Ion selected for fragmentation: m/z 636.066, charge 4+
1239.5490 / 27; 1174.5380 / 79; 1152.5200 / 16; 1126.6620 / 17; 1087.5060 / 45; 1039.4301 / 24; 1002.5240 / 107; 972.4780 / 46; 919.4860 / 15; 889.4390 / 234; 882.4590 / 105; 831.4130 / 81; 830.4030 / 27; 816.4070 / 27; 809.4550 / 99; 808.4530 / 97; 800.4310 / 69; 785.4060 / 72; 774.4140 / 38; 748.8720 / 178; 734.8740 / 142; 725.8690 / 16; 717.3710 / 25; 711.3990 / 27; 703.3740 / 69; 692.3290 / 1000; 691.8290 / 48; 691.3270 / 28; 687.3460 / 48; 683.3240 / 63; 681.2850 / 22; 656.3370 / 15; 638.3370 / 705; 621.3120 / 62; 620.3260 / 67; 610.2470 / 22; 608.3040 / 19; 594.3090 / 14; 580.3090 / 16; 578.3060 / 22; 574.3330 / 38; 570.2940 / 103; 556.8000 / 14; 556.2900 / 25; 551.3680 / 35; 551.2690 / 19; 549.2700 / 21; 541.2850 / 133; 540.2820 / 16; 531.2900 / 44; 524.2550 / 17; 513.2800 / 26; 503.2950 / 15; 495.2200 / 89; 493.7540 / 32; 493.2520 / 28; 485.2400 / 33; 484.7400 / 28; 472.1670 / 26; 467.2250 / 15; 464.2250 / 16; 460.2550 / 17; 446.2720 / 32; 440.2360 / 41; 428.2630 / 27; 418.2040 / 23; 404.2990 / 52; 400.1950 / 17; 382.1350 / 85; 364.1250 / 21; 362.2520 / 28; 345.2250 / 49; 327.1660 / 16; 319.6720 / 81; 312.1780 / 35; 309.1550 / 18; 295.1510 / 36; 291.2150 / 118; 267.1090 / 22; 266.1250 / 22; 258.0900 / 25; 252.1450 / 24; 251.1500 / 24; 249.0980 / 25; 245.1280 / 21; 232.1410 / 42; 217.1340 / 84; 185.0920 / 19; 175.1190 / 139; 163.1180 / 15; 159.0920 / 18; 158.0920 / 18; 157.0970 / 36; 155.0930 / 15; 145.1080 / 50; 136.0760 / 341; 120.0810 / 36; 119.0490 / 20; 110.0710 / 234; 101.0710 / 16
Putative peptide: [iTRAQ4plex]-SITQEADLHEDIYPFPTQHR
Reliability: secure
Molecular formula: C110[13C]3H169N30[15N]O36; Calculated monoisotopic mass: 2540.2418 Da; Bonds covered: 18 of 19; Protein match: Leucine rich repeat containing 37A (Lrrc37a, B1AWG4); Precursor neutral mass: 2540.235 Da
Annotated peaks:
* 101.07 = Imm-Q
* 110.07 = Imm-H
* 120.08 = Imm-F
* 136.08 = Imm-Y
* 145.11 = cleaved tag
* 158.09 = y1-NH3
* 175.12 = y1
* 217.13 = int(PF-CO)
* 232.14 = b1
* 245.13 = int(PF)
* 249.10 = int(HE-H2O)
* 251.15 = int(LH)
* 266.13 = int(QH)
* 267.11 = int(HE)
* 295.15 = y2-NH3
* 309.16 = int(PTQ-H2O)
* 312.18 = y2
* 319.67 = y5++
* 327.17 = int(PTQ)
* 345.23 = b2
* 364.13 = int(HED-H2O)
* 382.14 = int(HED)
* 428.26 = b3-H2O
* 440.24 = y3
* 446.27 = b3
* 464.23 = int(PTQH)
* 495.22 = int(DLHE)
* 524.26 = y4-NH3
* 541.29 = y4
* 570.29 = b9++
* 574.33 = b4
* 620.33 = y5-H2O
* 621.31 = y5-NH3
* 638.34 = y5
* 683.32 = b11-H2O++
* 692.33 = b11++
* 703.37 = b5
* 748.87 = b12++
* 774.41 = b6
* 785.41 = y6
* 830.40 = b13++
* 882.46 = y7
* 889.44 = b7
* 1002.52 = b8

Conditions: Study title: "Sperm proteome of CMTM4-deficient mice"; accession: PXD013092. In terms of species, the sample is from Mus musculus. The sample: material: sperm; itraq mix: Cmtm4 knockout and wild type. The protein sample was treated with trypsin for digestion. Measurements were performed with Q Exactive as the instrument.